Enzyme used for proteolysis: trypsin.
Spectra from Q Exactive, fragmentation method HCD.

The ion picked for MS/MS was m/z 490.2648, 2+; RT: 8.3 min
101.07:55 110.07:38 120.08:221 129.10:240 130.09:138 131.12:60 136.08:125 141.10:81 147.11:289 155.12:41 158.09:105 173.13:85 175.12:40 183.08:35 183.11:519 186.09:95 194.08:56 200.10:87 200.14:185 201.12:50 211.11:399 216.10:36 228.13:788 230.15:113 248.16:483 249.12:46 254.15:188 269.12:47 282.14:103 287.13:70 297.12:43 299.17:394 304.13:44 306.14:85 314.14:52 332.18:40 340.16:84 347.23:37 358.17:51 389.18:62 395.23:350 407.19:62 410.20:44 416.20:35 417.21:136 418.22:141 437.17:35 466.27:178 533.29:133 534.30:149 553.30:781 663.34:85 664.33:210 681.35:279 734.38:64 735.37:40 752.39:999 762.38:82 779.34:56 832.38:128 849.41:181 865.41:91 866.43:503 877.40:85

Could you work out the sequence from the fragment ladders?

The precursor at m/z 490.2648, charge 2+, has a neutral mass of 978.515 Da.

We read the y series from the C-terminus, starting from water plus a proton (19.018):
y1 147.11: +128.09 = K
y2 248.16: +101.05 = T
y3 395.23: +147.07 = F
y4 466.27: +71.04 = A
y5 553.30: +87.03 = S
y6 681.35: +128.05 = Q
y7 752.39: +71.04 = A
y8 866.43: +114.04 = N
Remaining mass between the last y ion and MH+: 113.09 = L/I

b ions, from the N-terminus, starting at a proton (1.007):
b2 228.13: +227.12 = a gap (could be A + R, or L/I + N, or Q + V, in either order)
b3 299.17: +71.04 = A

LNAQSAFTK, calculated mass 978.513 Da, is the peptide that was matched. Telling L from I takes more than these masses.

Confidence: high
What each peak is:
147.11,y1+
248.16,y2+
395.23,y3+
466.27,y4+
553.30,y5+
681.35,y6+
752.39,y7+
866.43,y8+
228.13,b2+
299.17,b3+
129.10,y1-H2O+
130.09,y1-NH3+
230.15,y2-H2O+
663.34,y6-H2O+
664.33,y6-NH3+
332.18,y6-H2O++
734.38,y7-H2O+
735.37,y7-NH3+
849.41,y8-NH3+
211.11,b2-NH3+
282.14,b3-NH3+
410.20,b4-NH3+
200.14,a2+
158.09,internal NA-CO
186.09,internal NA
200.10,internal AQ
216.10,internal QS
249.12,internal FT
269.12,internal AQS-H2O
287.13,internal AQS
306.14,internal SAF
314.14,internal NAQ
358.17,internal AQSA
407.19,internal SAFT
101.07,immonium Q
120.08,immonium F